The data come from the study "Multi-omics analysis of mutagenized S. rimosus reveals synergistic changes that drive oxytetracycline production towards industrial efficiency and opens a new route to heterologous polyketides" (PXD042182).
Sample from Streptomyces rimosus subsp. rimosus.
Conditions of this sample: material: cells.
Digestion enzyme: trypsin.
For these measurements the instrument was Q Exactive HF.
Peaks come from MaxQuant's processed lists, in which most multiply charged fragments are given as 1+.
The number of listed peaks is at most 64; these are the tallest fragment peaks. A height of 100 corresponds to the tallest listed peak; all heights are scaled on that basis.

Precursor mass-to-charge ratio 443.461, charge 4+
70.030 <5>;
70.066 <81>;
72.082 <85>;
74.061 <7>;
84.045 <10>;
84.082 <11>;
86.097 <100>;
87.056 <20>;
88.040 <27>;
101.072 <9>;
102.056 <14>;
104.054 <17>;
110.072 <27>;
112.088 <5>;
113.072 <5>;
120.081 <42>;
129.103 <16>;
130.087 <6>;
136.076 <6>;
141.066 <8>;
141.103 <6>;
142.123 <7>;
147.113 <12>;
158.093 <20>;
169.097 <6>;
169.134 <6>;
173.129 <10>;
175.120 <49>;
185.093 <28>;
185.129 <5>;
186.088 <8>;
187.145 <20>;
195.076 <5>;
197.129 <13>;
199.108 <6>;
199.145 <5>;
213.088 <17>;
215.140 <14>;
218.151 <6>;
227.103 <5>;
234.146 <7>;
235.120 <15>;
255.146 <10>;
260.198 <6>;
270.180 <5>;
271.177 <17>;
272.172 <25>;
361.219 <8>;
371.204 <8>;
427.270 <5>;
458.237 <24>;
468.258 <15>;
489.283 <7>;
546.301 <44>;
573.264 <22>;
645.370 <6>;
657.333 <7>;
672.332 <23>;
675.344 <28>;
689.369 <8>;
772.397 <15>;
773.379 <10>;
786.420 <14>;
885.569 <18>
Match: NANSAYHDTVVMPHSK [0.90]
Elemental formula: C75H115N23O25S; Calculated mass: 1769.8155 Da; Explained intensity: 34%; Protein match: Small ribosomal subunit protein uS8 (rpsH, A0ABY3Z466); Residues: 16-31; Protein's organism: Streptomyces rimosus; Residues whose order the peaks leave open: N1-A2, N3-M12
Explained peaks: immonium P at 70.066 | immonium V at 72.082 | y1^2+ at 74.061 | immonium K-17 at 84.082 | a1 at 87.056 | immonium D at 88.040 | immonium M at 104.054 | immonium H at 110.072 | y1-18 at 129.103 | y1-17 at 130.087 | immonium Y at 136.076 | y1 at 147.113 | a2 at 158.093 | b2 at 186.088 | y2 at 234.146 | y3 at 371.204 | y4 at 468.258